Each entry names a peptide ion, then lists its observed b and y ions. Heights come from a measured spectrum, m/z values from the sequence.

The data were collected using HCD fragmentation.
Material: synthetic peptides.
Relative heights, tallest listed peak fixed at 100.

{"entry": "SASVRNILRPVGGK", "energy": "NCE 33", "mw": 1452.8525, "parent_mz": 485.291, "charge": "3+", "mz_values": [131.081, 147.113, 159.076, 204.134, 229.142, 246.108, 261.156, 307.193, 308.164, 345.177, 360.224, 363.735, 364.706, 420.277, 421.248, 457.277, 477.298, 499.299, 501.278, 547.825, 555.349, 597.359, 604.883, 613.378, 615.321, 625.870, 648.399, 654.381, 683.917, 726.462, 728.405, 839.546, 841.489, 953.589], "intensity_values": [72, 26, 28, 12, 1, 4, 11, 1, 1, 1, 2, 2, 1, 2, 1, 13, 2, 24, 2, 3, 3, 13, 8, 7, 9, 34, 94, 100, 33, 8, 6, 1, 2, 2], "ion": ["y3++", "y1", "b2", "y2", "y5++", "b3", "y3", "y6++", "b6++", "b4", "y4", "y7++", "b7++", "y8++", "b8++", "y5", "y9++", "b9++", "b5", "b10++", "y10++", "b11++", "y11++", "y6", "b6", "b12++", "y12++", "b13++", "y13++", "y7", "b7", "y8", "b8", "y9"]}

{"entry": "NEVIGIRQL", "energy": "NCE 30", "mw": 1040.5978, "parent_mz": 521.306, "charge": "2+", "mz_values": [132.102, 244.093, 260.160, 343.161, 350.229, 399.763, 416.262, 456.245, 513.267, 529.346, 586.367, 699.451, 782.452, 798.520, 927.562], "intensity_values": [2, 62, 1, 48, 3, 1, 9, 3, 1, 8, 78, 100, 2, 55, 2], "ion": ["y1", "b2", "y2", "b3", "y6++", "y7++", "y3", "b4", "b5", "y4", "y5", "y6", "b7", "y7", "y8"]}

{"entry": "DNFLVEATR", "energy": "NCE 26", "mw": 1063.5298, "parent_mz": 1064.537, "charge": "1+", "mz_values": [175.119, 230.077, 276.167, 347.204, 377.146, 476.246, 490.230, 589.298, 718.341, 789.378, 835.467, 890.425, 949.510], "intensity_values": [14, 2, 3, 21, 9, 2, 14, 9, 6, 3, 4, 3, 100], "ion": ["y1", "b2", "y2", "y3", "b3", "y4", "b4", "b5", "b6", "b7", "y7", "b8", "y8"]}